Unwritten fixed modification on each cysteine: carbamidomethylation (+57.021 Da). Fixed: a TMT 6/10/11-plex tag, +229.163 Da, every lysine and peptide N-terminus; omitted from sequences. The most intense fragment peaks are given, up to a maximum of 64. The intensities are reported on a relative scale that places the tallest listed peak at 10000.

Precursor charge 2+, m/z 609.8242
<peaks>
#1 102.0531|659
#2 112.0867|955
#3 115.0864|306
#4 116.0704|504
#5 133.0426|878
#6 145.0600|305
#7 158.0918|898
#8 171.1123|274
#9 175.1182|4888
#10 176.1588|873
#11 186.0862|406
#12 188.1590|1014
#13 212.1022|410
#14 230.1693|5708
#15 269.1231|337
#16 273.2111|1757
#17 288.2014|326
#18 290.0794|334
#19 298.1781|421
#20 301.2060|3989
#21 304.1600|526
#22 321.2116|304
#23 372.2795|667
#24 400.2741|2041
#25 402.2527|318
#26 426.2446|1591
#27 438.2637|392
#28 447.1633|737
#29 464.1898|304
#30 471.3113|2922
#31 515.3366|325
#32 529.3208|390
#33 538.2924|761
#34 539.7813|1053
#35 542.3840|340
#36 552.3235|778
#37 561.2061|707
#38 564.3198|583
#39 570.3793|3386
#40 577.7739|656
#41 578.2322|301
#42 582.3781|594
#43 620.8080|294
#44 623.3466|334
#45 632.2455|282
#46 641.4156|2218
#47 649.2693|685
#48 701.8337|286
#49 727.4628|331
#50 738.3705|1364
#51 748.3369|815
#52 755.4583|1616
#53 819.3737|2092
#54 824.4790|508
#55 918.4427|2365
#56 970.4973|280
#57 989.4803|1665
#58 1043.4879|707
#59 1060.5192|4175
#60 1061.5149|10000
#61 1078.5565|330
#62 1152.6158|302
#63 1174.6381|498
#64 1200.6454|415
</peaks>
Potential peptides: {"AVAVANCER": "99%"}
Modifications: only the fixed ones
Molecular formula: C47[13C]4H88N15[15N]O16S
Theoretical neutral mass: 1217.6389 Da
Precursor mass error: -4.2 ppm
Explained intensity: 56%
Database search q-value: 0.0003
Protein match: Dedicator of cytokinesis protein 7 (NEMVEDRAFT_v1g241086, A7RW14)
Taxon: Nematostella vectensis
Measured neutral mass: 1217.634 Da
Order taken from the database: none
Annotation: intact tag = 230.1693, y1 = 175.1182, b1 = 301.2060, b4 = 570.3793, b3 = 471.3113, y8 = 918.4427, b5 = 641.4156, y7 = 819.3737, b2 = 400.2741, a1 = 273.2111, b6 = 755.4583, R-17 immonium = 112.0867, y1-17 = 158.0918, C(cam) immonium = 133.0426, y6 = 748.3369, y3-17 = 447.1633, y4-17 = 561.2061, y5 = 649.2693, a2 = 372.2795, E immonium = 102.0531, y2 = 304.1600, int AN = 186.0862, a4 = 542.3840, int CE = 290.0794, a6 = 727.4628, y3 = 464.1898, y4 = 578.2322, y5-17 = 632.2455, int VA = 171.1123

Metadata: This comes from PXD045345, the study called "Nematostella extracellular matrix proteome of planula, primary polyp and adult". The sample is from Nematostella vectensis. Protease used: trypsin. MS instrument: Q Exactive.